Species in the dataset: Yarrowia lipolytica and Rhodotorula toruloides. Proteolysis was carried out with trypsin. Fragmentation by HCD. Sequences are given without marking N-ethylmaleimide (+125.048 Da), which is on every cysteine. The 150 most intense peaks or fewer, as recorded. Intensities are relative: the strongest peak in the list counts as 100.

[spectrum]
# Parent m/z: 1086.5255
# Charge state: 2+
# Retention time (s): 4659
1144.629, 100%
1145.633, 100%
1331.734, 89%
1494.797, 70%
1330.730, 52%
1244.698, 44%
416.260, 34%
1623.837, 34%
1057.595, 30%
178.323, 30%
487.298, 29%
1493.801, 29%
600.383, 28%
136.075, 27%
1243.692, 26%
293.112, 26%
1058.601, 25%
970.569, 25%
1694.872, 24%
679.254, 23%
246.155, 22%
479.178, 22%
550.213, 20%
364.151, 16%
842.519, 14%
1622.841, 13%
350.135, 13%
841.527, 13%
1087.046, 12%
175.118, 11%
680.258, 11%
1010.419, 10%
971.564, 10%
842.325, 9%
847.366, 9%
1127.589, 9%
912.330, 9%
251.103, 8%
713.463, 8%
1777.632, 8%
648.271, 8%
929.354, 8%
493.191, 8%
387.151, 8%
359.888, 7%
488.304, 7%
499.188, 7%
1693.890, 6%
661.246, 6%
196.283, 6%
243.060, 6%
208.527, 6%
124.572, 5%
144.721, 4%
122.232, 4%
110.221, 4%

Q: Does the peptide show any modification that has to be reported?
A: Negative.

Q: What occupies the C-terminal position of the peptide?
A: Arginine, symbol R.

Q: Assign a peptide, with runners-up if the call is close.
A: ADYEAEYSVSSEQILAGIAR (confidence 0.99)

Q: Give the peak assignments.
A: 175.118 (y1 +R), 246.155 (y2 +A), 416.260 (y4 +GI), 487.298 (y5 +A), 600.383 (y6 +L), 713.463 (y7 +I), 841.527 (y8 +Q), 970.569 (y9 +E), 1057.595 (y10 +S), 1144.629 (y11 +S), 1243.692 (y12 +V), 1330.730 (y13 +S), 1493.801 (y14 +Y), 1622.841 (y15 +E), 1693.890 (y16 +A), 350.135 (b3 +ADY), 479.178 (b4 +E), 550.213 (b5 +A), 679.254 (b6 +E), 842.325 (b7 +Y), 929.354 (b8 +S), 1127.589 (y11-NH3), 661.246 (b6-H2O), 1010.419 (b9-H2O), 251.103 (int YS), 293.112 (int YE), 364.151 (int YEA), 493.191 (int YEAE), 136.075 (Imm-Y), 488.304 (y5 iso1), 680.258 (b6 iso1), 971.564 (y9 iso1), 1058.601 (y10 iso1), 1145.633 (y11 iso1)

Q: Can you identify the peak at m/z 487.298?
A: m/z 487.298 = y5; the last 5 residues (AGIAR), charge 1+.

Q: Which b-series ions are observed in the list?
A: b3, b4, b5, b6, b7 and b8.